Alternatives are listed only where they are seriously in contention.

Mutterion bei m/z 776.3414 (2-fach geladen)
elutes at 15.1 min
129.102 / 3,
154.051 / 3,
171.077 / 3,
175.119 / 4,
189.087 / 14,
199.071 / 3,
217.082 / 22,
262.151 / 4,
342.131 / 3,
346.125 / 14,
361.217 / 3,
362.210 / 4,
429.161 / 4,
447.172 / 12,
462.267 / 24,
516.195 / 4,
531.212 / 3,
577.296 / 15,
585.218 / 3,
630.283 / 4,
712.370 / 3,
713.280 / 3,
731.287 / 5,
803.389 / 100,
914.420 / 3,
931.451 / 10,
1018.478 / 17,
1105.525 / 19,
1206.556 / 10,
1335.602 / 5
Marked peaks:
175.119,y1 +R
262.151,y2 +S
361.217,y3 +V
462.267,y4 +T
577.296,y5 +D
803.389,y7 +PE
931.451,y8 +Q
1018.478,y9 +S
1206.556,y11 +TS
1335.602,y12 +E
217.082,b2 +SE
346.125,b3 +E
447.172,b4 +T
914.420,y8-NH3
199.071,b2-H2O
429.161,b4-H2O
516.195,b5-H2O
731.287,b7-H2O
189.087,a2
342.131,int. PED
Top candidate: SEETSSQPEDTVSR
Certainty: 99%
Mods: none; Calculated mass: 1550.6696 Da; Bonds covered: 11 of 13; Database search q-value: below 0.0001; Stretches of unproven order: S1-E2, P8-E9

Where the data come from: Species: Methylocystis hydrogenophila. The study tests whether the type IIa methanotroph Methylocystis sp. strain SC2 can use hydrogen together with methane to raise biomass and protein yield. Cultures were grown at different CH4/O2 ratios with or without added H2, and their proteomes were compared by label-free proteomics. The sample: strain: SC2; material: cells. Peptides were produced with trypsin as the protease. The instrument in this experiment was Q Exactive.